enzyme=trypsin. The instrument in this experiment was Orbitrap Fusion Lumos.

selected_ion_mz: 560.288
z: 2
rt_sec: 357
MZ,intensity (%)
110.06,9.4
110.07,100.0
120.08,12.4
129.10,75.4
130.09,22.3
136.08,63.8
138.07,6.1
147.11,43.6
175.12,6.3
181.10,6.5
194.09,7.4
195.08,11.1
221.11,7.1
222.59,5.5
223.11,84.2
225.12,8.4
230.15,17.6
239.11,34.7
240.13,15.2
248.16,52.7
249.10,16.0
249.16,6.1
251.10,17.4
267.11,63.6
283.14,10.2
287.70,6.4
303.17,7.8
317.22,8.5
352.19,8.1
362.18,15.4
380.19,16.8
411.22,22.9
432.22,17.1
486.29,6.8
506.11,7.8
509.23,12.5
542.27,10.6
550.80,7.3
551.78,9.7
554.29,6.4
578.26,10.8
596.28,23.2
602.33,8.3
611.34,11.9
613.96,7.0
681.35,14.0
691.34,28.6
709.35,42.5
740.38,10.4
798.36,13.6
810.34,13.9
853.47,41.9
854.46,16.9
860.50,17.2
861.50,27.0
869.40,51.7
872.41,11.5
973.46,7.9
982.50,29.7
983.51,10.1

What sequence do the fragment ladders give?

The neutral mass of the precursor (m/z 560.288, 2+) is 1118.561 Da.

From a start of water plus a proton (19.018), the y ions read from the C-terminal end:
y1 147.11: +128.09 = K
y2 248.16: +101.05 = T
y3 411.22: +163.06 = Y
y5 611.34: +200.12 = a gap, perhaps L/I + S, or T + V
y6 740.38: +129.04 = E
y7 853.47: +113.09 = L/I
y8 982.50: +129.03 = E
Going from the last y ion to the whole peptide (MH+): 137.07 = H

b series, N-terminal residue first, counted from a proton (1.007):
b2 267.11: +266.10 = a gap, perhaps E + H
b3 380.19: +113.08 = L/I
b4 509.23: +129.04 = E
b5 596.28: +87.05 = S
b6 709.35: +113.07 = L/I
b7 872.41: +163.06 = Y
b8 973.46: +101.05 = T
From the final b ion to the whole peptide (MH+ minus water): 128.10 = K

The matching sequence is HEIESLYTK, which has a calculated mass of 1118.561 Da. Caveat: nothing in these steps tells L from I.

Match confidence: 99%
Matched peaks: {"imm. H": 110.07, "y(1)-H2O": 129.10, "y(1)-NH3": 130.09, "imm. Y": 136.08, "y(1)": 147.11, "y(2)-H2O": 230.15, "a(2)": 239.11, "y(2)": 248.16, "b(2)-H2O": 249.10, "b(2)": 267.11, "a(3)": 352.19, "b(3)-H2O": 362.18, "b(3)": 380.19, "y(3)": 411.22, "b(4)": 509.23, "prec-NH3^2+": 551.78, "b(5)-H2O": 578.26, "b(5)": 596.28, "y(5)": 611.34, "a(6)": 681.35, "b(6)-H2O": 691.34, "b(6)": 709.35, "y(6)": 740.38, "y(7)": 853.47, "b(7)": 872.41, "b(8)": 973.46, "y(8)": 982.50}